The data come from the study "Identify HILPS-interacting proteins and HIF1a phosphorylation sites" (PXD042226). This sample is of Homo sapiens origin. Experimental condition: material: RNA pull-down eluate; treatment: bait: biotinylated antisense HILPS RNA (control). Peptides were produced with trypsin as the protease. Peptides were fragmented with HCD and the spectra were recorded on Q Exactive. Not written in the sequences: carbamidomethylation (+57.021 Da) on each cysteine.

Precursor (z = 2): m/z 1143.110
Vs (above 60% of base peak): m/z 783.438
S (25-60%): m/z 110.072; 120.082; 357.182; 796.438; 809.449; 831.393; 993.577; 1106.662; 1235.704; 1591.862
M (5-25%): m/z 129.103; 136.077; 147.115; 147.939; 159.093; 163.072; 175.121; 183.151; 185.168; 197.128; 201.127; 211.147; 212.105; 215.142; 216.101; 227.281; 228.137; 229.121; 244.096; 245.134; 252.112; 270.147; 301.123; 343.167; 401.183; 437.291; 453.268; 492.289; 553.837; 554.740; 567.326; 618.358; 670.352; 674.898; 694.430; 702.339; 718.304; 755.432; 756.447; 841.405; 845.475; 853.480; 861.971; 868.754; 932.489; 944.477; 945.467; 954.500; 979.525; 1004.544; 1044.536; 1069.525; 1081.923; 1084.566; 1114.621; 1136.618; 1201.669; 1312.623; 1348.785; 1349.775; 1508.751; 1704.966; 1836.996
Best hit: TLRDPSLPLLELQDIMTSVSG
Reliability: 0.99
Modifications: none
Elemental formula: C99H169N25O34S
Calculated mass: 2284.1984 Da
Explained intensity: 34%
Bonds covered: 10 of 20
Protein match: Acetyl-CoA carboxylase 1 (ACACA, Q13085)
Residues: 888-908
Species: Homo sapiens
Measured neutral mass: 2284.205 Da
Specificity: one end was not made by the enzyme
Explained peaks: 163.072 y2, 197.128 b2-H2O, 215.142 b2, 553.837 b10++, 618.358 b11++, 670.352 b6, 674.898 b12++, 783.438 b7, 796.438 b14++, 993.577 b9, 1106.662 b10, 1235.704 b11, 1348.785 b12, 1591.862 b14, 1704.966 b15